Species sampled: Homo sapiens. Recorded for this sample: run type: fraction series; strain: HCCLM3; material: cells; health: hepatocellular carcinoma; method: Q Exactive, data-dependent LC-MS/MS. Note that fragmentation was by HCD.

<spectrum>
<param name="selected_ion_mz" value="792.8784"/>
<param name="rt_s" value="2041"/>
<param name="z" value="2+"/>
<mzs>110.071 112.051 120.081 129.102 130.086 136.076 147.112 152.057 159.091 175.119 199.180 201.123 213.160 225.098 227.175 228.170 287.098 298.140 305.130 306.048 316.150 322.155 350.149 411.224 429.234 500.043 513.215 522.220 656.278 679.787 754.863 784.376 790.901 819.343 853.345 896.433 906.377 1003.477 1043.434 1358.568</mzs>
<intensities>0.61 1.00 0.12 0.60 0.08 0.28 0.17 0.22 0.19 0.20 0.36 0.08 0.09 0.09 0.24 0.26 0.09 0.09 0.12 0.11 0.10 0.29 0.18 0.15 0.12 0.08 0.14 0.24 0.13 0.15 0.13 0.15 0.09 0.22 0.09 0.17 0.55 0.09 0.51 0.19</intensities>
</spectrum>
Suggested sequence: LIDSLHSYC(cam)FSSR (confidence 99%)
PTMs: carbamidomethylation on C9
Formula: C69H105N19O22S
Calculated monoisotopic mass: 1583.7402 Da
Error: +1.3 ppm
Explained intensity: 52%
Backbone bonds with an ion: 7 of 12
Protein match: Peroxynitrite isomerase THAP4 (THAP4, Q8WY91)
Observed mass: 1583.742 Da
Explained peaks:
y1: 175.119
y5: 656.278
y6: 819.343
y7: 906.377
y8: 1043.434
y8^2: 522.220
y11: 1358.568
y11^2: 679.787
b2: 227.175
b4: 429.234
y8-18^2: 513.215
b4-18: 411.224
a2: 199.180
int. SL: 201.123
int. HS: 225.098
int. IDS-18: 298.140
int. IDS: 316.150
imm. H: 110.071
imm. F: 120.081
imm. Y: 136.076